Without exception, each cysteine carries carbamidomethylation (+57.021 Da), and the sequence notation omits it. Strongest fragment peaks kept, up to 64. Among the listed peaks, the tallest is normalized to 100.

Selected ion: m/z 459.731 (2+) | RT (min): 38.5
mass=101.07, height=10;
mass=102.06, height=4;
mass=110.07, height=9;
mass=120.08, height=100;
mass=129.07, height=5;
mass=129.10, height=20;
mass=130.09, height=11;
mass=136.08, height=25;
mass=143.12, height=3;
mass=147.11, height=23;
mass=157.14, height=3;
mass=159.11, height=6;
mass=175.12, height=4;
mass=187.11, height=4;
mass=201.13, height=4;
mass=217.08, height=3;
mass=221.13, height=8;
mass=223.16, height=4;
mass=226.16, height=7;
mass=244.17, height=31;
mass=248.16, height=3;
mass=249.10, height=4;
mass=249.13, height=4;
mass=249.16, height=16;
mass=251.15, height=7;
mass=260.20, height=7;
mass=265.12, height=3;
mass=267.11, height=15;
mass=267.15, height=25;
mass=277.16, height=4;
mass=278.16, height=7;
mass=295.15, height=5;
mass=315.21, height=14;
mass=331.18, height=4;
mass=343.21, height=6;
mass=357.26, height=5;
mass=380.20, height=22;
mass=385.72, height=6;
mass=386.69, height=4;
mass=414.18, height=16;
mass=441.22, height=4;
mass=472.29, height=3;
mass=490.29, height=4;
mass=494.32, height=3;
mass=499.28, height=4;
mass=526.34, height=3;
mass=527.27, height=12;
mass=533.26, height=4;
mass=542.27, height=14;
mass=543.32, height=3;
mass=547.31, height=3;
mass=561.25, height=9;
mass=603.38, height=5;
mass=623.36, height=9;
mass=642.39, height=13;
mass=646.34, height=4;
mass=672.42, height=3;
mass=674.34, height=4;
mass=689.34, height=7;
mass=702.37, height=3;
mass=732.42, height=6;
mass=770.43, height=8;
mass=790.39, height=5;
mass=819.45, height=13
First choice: GATFTYMK
Estimated confidence: firm
Modifications: none; Chemical formula: C42H63N9O12S; Theoretical neutral mass: 917.4317 Da; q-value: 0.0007; Measured neutral mass: 917.447 Da
Fragment assignments: y1 +K (147.11), y2 +M (278.16), y3 +Y (441.22), y4 +T (542.27), y5 +F (689.34), y6 +T (790.39), b2 +GA (129.07), y1-H2O (129.10), y1-NH3 (130.09), y6-H2O 2+ (386.69), a2 (101.07), imm(F) (120.08), imm(Y) (136.08)
Probable co-eluting peptide: FFEHIPK (2+), giving y2 (244.17), b2 (295.15), y3 (357.26), y4 (494.32), b4 (561.25), y5 (623.36), b5 (674.34), y6 (770.43)

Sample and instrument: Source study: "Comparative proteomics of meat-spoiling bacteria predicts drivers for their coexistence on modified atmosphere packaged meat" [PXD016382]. Recorded for this sample: material: bacterial cells; medium: meat simulation medium; time: exponential growth phase. Protein cleavage by trypsin. Instrument used: Q Exactive HF-X. Fragmentation used: HCD.